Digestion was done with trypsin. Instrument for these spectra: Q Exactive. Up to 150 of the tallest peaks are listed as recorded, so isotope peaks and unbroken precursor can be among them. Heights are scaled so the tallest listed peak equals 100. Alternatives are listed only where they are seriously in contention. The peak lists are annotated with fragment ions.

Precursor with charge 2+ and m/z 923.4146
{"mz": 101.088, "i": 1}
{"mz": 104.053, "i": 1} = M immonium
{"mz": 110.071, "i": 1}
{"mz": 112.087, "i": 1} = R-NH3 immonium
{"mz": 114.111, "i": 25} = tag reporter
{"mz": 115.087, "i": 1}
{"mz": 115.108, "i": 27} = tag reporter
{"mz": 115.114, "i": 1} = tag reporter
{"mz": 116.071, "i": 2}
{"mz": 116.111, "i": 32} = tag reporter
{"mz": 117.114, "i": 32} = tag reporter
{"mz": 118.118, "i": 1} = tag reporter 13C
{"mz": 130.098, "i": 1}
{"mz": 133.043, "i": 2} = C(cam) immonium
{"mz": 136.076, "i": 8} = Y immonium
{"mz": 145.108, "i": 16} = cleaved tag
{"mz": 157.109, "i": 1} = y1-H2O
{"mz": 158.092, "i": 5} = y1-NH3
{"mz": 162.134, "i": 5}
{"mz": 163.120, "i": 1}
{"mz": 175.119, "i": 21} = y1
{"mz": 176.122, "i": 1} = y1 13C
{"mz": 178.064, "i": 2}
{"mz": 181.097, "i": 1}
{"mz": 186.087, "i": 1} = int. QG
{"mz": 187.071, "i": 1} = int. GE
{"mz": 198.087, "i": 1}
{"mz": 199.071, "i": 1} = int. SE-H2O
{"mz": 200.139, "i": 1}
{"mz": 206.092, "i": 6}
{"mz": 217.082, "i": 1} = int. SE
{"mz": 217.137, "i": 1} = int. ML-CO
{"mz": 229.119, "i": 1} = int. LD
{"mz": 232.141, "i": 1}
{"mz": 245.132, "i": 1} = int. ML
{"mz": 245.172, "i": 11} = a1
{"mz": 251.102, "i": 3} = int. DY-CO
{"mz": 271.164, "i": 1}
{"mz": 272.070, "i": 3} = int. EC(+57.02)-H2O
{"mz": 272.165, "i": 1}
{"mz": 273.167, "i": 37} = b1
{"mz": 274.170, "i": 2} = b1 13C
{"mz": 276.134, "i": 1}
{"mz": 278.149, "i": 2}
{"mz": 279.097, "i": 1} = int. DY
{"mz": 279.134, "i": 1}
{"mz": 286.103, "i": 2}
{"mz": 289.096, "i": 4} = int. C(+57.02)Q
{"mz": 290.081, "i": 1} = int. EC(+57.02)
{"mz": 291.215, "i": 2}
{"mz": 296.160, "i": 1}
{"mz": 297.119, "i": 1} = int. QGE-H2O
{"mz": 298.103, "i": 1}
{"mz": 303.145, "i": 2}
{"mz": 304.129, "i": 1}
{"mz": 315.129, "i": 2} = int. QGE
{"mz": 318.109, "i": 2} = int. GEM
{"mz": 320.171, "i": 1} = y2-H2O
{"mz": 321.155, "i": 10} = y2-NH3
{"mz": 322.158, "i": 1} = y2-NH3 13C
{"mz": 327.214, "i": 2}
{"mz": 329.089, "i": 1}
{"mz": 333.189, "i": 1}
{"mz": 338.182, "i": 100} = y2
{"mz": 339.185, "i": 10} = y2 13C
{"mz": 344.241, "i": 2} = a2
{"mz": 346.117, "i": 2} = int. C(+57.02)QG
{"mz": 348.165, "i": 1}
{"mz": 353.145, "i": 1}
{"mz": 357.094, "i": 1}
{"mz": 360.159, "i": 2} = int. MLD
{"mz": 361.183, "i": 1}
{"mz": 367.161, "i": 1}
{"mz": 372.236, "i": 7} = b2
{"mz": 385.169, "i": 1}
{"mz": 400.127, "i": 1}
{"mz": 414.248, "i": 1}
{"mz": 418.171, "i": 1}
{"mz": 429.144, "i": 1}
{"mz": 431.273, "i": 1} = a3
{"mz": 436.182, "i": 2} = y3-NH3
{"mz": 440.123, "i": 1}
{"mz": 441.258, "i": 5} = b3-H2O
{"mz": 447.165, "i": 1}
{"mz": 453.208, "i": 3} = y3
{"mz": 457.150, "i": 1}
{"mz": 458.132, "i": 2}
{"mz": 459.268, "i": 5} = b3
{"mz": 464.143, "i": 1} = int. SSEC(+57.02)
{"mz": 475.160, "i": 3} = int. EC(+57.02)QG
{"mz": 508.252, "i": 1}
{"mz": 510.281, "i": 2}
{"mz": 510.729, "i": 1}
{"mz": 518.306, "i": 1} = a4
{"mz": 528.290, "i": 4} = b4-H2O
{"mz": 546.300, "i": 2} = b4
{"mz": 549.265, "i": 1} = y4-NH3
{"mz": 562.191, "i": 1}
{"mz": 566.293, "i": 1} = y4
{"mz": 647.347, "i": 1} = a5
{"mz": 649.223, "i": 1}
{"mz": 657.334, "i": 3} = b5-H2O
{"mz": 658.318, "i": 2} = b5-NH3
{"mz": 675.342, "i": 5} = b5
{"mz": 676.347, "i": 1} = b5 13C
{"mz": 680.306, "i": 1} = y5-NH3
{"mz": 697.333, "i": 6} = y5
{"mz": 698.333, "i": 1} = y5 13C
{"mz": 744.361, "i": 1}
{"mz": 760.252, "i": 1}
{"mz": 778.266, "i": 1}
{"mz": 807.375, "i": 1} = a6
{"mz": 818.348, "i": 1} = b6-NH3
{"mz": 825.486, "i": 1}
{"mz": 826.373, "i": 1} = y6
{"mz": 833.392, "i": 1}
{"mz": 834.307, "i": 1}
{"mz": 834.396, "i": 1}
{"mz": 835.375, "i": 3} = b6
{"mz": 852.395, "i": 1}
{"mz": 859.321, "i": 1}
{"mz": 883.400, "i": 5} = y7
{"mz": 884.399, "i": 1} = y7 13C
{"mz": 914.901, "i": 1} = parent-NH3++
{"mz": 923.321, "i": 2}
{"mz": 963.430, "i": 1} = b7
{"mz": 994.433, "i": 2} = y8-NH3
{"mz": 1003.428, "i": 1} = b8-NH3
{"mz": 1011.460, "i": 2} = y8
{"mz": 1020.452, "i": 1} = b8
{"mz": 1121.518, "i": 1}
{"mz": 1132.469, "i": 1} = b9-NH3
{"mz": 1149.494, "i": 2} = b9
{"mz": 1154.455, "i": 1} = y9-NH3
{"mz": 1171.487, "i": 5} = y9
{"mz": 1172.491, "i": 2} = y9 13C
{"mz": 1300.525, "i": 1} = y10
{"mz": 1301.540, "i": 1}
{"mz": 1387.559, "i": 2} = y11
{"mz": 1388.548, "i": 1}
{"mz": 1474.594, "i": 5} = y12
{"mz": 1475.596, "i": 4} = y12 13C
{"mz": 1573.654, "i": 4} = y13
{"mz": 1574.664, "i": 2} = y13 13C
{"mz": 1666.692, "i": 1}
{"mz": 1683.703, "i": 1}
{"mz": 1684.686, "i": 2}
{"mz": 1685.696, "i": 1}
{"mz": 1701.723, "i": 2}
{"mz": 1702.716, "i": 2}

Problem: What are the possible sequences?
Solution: (+144.10)-QVSSEC(+57.02)QGEMLDYR
How sure: very strong

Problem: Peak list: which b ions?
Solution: b1, b2, b3, b4, b5, b6, b7, b8 and b9.

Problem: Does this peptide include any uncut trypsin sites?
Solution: No.